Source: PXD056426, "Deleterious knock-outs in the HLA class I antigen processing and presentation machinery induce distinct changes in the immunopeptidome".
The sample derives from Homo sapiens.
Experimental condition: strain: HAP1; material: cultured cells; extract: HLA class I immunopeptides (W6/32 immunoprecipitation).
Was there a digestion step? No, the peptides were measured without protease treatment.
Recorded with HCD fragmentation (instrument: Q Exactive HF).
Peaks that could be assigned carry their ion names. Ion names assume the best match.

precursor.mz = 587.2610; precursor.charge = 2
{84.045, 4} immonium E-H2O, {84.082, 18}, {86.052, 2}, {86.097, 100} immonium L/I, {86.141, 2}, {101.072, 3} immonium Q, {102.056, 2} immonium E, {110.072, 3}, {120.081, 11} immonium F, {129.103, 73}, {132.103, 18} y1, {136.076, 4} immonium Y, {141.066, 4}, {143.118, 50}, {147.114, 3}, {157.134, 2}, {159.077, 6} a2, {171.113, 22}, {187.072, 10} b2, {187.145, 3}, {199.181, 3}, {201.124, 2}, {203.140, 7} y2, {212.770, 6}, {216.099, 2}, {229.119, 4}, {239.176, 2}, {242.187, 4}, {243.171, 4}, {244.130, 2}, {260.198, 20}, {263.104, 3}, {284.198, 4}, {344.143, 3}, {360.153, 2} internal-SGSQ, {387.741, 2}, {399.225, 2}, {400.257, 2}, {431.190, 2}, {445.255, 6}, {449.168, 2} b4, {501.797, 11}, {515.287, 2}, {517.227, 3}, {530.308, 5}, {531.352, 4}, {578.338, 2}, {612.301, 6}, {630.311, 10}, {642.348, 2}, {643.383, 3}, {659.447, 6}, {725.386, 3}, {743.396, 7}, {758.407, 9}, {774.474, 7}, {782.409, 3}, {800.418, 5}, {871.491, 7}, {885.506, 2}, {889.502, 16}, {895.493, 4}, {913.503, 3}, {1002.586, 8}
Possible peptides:
1) GEFDYSGSQAI | fairly high
Mods: none | Formula: C51H72N12O20 | Monoisotopic mass: 1172.4986 Da | Mass error: +7.5 ppm | Share of listed intensity explained: 31% | Bonds covered: 4 of 10 | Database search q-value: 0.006 | Source protein: Multifunctional protein CAD (CAD, P27708) | Protein's organism: Homo sapiens | Neutral mass: 1172.507 Da